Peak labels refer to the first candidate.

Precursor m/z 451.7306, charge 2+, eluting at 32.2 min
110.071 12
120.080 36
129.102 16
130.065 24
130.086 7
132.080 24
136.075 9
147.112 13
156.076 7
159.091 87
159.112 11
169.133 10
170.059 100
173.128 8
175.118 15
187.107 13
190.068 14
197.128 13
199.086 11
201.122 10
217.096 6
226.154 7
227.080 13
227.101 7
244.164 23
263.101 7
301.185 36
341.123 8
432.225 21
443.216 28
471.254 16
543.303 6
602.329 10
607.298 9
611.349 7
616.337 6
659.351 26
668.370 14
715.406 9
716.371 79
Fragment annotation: y1-H2O 129.102, y1-NH3 130.086, y1 147.112, immonium W 159.091, y2-H2O 226.154, y2 244.164, y3 301.185, y4 432.225, prec-NH3 2+ 443.216, y6 602.329, y7 659.351, y8 716.371
Best hit: WGGGIMGPK (confidence 0.99)
Chemical formula: C41H63N11O10S | Monoisotopic mass: 901.4480 Da | Error: -1.5 ppm | Explained intensity: 45% | Bonds covered: 7 of 8 | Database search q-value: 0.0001 | Peptide ends: one end was not made by the enzyme | Residues whose order the peaks leave open: G4-I5

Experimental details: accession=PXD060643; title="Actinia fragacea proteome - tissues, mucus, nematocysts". Species sampled: Actinia fragacea. Conditions of this sample: extract: SDT buffer protein extract, trypsin digest. The digest was prepared with trypsin. The instrument was Q Exactive HF, and the fragmentation method was HCD.